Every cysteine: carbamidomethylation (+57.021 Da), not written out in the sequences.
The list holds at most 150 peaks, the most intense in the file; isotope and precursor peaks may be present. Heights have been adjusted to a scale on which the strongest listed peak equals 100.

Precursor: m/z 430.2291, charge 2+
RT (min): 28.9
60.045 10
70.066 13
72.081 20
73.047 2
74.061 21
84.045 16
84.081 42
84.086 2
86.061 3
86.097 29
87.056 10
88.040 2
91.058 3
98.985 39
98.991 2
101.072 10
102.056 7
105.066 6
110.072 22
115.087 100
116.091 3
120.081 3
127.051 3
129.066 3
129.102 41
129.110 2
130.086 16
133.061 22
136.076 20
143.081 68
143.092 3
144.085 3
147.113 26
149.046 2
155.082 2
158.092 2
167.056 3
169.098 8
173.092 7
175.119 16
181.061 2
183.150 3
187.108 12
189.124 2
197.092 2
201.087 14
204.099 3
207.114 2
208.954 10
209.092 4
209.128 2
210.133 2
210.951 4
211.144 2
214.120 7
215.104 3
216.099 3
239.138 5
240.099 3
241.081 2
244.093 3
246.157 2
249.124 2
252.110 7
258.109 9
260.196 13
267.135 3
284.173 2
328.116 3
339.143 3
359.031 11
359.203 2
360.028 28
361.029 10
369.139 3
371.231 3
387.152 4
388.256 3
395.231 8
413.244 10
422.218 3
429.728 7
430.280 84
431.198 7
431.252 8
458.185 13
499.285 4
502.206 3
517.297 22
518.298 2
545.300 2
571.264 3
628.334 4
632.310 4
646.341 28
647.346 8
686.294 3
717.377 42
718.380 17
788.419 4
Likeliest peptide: AAAEEQIK
Match probability: 0.99
Precursor error: -1.2 ppm
Bonds covered: 7 of 7
From protein: Importin-9 (Ipo9, Q91YE6)
Taxon: Mus musculus
Measured neutral mass: 858.444 Da
Peak labels: 115.087 (a2), 143.081 (b2), 84.081 (imm. K-NH3), 717.377 (y6), 129.102 (y1-H2O), 86.097 (imm. L/I), 646.341 (y5), 147.113 (y1), 517.297 (y4), 718.380 (y6 iso1), 130.086 (y1-NH3), 84.045 (imm. E-H2O), 458.185 (internal AEEQ), 260.196 (y2), 101.072 (imm. Q), 647.346 (y5 iso1), 102.056 (imm. E), 214.120 (b3), 628.334 (y5-H2O), 499.285 (y4-H2O), 788.419 (y7), 387.152 (internal EEQ), 144.085 (b2 iso1), 116.091 (a2 iso1), 369.139 (internal EEQ-H2O), 371.231 (y3-NH3), 388.256 (y3), 518.298 (y4 iso1)

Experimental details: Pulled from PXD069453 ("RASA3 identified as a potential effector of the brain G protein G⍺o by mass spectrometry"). The analysed material came from Mus musculus. The study asks whether activated Gαo directly binds effector proteins in the brain. Gαo complexes were immunopurified from mouse brain lysates pretreated with GDP or GTPγS, with control IgG immunoprecipitations as negative controls, in triplicate, and analysed by LC-MS/MS to find proteins enriched with active Gαo. Sample conditions: material: whole brain lysate immunoprecipitate; treatment: control IgG IP; extract: gel plug in-gel tryptic digest. Digestion protease: trypsin. Instrument used: Q Exactive Plus.